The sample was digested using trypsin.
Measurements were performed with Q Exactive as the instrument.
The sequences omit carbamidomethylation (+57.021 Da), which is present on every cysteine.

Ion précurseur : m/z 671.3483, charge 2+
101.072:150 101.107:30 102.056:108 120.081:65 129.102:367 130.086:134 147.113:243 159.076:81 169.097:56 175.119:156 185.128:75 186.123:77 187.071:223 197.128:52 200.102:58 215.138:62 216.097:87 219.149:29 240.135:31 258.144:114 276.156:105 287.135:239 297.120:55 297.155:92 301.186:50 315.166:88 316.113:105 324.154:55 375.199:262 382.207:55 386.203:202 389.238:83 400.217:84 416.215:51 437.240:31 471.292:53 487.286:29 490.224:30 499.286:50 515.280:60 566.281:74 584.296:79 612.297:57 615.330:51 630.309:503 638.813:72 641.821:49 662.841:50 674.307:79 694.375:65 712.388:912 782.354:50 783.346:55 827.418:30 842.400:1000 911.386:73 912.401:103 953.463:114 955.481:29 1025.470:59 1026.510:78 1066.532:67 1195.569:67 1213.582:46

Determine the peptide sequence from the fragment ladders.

The precursor sits at m/z 671.3483 with charge 2+, so the neutral mass is 1340.682 Da.

Series: y; read from: C-terminus; start: water plus a proton (19.018):
y1 147.113: +128.095 = K
y2 276.156: +129.043 = E
y3 389.238: +113.082 = L/I
y5 615.330: +226.092 = perhaps E + P (order unknown)
y6 712.388: +97.058 = P
y7 827.418: +115.030 = D
y 1213.582: +386.164 = a stretch of undetermined residues
Gap between the last y ion and the whole peptide (MH+): 128.11 = K

The b series goes from the N-terminus, and its starting value is a proton (1.007):
b2 186.123: +185.116 = perhaps G + K (order unknown)
b4 416.215: +230.092 = perhaps E + T, or M + V (order unknown)
b5 515.280: +99.065 = V
b6 630.309: +115.029 = D
b 953.463: +323.154 = perhaps H + W (order unknown)
b 1066.532: +113.069 = L/I
b 1195.569: +129.037 = E
What is left from the last b ion to MH+ less water: 128.11 = K

Between the cleavages of b 186.123 and y 1213.582, by the precursor mass: 57.01 = G

That gives KG(230.092 Da)VDP(226.092 Da)LEK; these steps do not settle the rest. Each L may be isoleucine.

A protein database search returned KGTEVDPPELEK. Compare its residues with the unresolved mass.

Gap 230.092 -> TE (230.090)
Gap 226.092 -> PE (226.095)
Total: 1340.682 Da calculated, 1340.682 Da from the precursor.

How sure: 98%
Explained peaks:
* 712.388 = y6+
* 630.309 = b6+
* 129.102 = y1-H2O+
* 147.113 = y1+
* 130.086 = y1-NH3+
* 953.463 = b9+
* 258.144 = y2-H2O+
* 102.056 = Imm-E
* 276.156 = y2+
* 389.238 = y3+
* 186.123 = b2+
* 566.281 = internal PPELE
* 1066.532 = b10+
* 1195.569 = b11+
* 694.375 = y6-H2O+
* 515.280 = b5+
* 612.297 = b6-H2O+
* 169.097 = b2-NH3+
* 324.154 = internal PPE
* 615.330 = y5+
* 416.215 = b4+
* 662.841 = parent-NH3++
* 1213.582 = y11+
* 437.240 = internal PPEL
* 101.107 = a1+
* 827.418 = y7+
* 487.286 = a5+